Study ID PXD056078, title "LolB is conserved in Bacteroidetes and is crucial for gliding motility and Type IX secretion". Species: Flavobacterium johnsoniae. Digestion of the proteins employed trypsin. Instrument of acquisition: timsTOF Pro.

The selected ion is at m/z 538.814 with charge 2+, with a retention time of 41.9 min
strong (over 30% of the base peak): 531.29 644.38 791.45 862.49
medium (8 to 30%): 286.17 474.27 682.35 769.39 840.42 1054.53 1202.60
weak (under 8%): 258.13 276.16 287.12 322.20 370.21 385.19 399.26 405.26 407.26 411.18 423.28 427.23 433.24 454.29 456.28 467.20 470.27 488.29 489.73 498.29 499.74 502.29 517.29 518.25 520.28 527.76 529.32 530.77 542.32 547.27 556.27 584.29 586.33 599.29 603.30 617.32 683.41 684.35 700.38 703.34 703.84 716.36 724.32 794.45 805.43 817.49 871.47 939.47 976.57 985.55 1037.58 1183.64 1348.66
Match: TIAFIGPMVK [0.99]
Molecular formula: C51H85N11O12S; Monoisotopic mass: 1075.6100 Da; Matched intensity: 57%; Bond coverage: 6 of 9; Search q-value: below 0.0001
Assigned peaks: b3 (286.17), internal GPMV (385.19), b4 (433.24), y4 (474.27), y9^2 (488.29), y5 (531.29), y6 (644.38), y7 (791.45), y8 (862.49)